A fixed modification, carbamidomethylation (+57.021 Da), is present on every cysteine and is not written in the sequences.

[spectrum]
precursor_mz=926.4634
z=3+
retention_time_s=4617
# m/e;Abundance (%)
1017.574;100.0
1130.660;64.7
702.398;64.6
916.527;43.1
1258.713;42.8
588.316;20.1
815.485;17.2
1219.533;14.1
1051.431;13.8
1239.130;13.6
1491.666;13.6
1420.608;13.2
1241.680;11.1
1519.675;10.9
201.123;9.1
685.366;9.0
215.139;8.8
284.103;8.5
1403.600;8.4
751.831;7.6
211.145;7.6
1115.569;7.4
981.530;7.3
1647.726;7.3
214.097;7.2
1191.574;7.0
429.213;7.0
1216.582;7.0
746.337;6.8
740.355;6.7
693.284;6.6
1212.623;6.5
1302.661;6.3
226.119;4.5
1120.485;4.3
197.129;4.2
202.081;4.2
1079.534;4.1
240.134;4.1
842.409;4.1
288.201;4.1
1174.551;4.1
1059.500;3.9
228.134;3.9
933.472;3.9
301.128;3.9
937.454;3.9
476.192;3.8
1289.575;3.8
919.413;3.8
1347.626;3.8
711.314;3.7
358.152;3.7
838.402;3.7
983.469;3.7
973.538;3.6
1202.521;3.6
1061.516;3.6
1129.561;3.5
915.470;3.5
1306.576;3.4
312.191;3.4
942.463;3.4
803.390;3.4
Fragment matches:
197.129 internal-IT-H2O
202.081 internal-SN
211.145 internal-IP
215.139 internal-IT
228.134 internal-VQ
284.103 b2-NH3
301.128 b2
312.191 internal-TIP
358.152 b3
429.213 internal-IPW(+31.99)
588.316 y4-NH3
685.366 y5-NH3
702.398 y5
751.831 b13-NH3++
815.485 y6
916.527 y7
1017.574 y8
1051.431 b8
1130.660 y9
1202.521 b10-NH3
1219.533 b10
1239.130 y21++
1241.680 y10-NH3
1258.713 y10
1306.576 b11
1403.600 b12-NH3
1420.608 b12
1519.675 b13
1647.726 b14
Potential peptides:
#1 WNGYCVRDPASNVQITTIPW(+31.99)IVR 0.85
Modified residues: dioxidation on W20
Calculated monoisotopic mass: 2776.3755 Da
Mass error: -2.6 ppm
Protein match: Uncharacterized protein (DPMN_037637, A0A9D4RQ01)
Residues: 67-89
Precursor neutral mass: 2776.368 Da
Stretches of unproven order: W1-N2, Y4-D8, P9-A10, P19-R23

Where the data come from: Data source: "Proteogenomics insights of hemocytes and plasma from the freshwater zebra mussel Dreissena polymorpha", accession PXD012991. The biological material was derived from Dreissena polymorpha. Peptides were produced with trypsin as the protease. MS instrument: Q Exactive.